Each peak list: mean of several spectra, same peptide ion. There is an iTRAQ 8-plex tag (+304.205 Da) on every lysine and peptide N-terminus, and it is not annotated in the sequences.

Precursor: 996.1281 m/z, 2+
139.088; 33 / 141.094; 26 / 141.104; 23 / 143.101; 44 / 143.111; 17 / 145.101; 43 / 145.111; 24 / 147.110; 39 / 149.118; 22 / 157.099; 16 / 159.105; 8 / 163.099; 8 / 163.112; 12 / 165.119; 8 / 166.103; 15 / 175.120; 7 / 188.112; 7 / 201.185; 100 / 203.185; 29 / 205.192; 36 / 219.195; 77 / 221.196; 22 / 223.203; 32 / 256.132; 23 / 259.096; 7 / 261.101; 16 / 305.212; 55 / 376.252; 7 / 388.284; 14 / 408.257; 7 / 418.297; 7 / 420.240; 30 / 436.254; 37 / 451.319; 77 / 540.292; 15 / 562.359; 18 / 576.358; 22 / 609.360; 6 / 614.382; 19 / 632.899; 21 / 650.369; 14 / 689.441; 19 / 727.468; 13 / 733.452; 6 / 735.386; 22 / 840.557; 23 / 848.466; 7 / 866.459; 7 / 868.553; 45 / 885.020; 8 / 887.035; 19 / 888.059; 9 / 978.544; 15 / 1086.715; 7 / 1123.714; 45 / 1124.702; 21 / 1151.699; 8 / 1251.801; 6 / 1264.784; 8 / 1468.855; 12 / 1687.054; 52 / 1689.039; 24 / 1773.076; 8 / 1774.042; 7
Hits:
  MKPSVILYK [very high]
Monoisotopic mass: 1990.2417 Da
Bond coverage: 6 of 8
Order not shown by the fragments: P3-V5
Explained peaks:
139.088; 33 n/a / 141.094; 26 n/a / 141.104; 23 n/a / 143.101; 44 n/a / 143.111; 17 n/a / 145.101; 43 n/a / 145.111; 24 n/a / 147.110; 39 n/a / 149.118; 22 n/a / 157.099; 16 n/a / 159.105; 8 n/a / 163.099; 8 n/a / 163.112; 12 n/a / 165.119; 8 n/a / 166.103; 15 n/a / 175.120; 7 n/a / 188.112; 7 n/a / 201.185; 100 n/a / 203.185; 29 n/a / 205.192; 36 n/a / 219.195; 77 n/a / 221.196; 22 n/a / 223.203; 32 n/a / 256.132; 23 n/a / 259.096; 7 n/a / 261.101; 16 n/a / 305.212; 55 whole tag / 376.252; 7 n/a / 388.284; 14 n/a / 408.257; 7 a1 / 418.297; 7 n/a / 420.240; 30 n/a / 436.254; 37 b1 / 451.319; 77 y1 / 540.292; 15 n/a / 562.359; 18 y7^2+ / 576.358; 22 b5^2+ / 609.360; 6 n/a / 614.382; 19 y2 / 632.899; 21 b6^2+ / 650.369; 14 n/a / 689.441; 19 b7^2+ / 727.468; 13 y3 / 733.452; 6 n/a / 735.386; 22 n/a / 840.557; 23 y4 / 848.466; 7 n/a / 866.459; 7 n/a / 868.553; 45 b2 / 885.020; 8 n/a / 887.035; 19 n/a / 888.059; 9 n/a / 978.544; 15 n/a / 1086.715; 7 n/a / 1123.714; 45 y7 / 1124.702; 21 y7 isotope / 1151.699; 8 b5 / 1251.801; 6 n/a / 1264.784; 8 b6 / 1468.855; 12 n/a / 1687.054; 52 n/a / 1689.039; 24 n/a / 1773.076; 8 n/a / 1774.042; 7 n/a

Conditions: The sample under study is from Escherichia coli. Tandem mass spectra were obtained by HCD.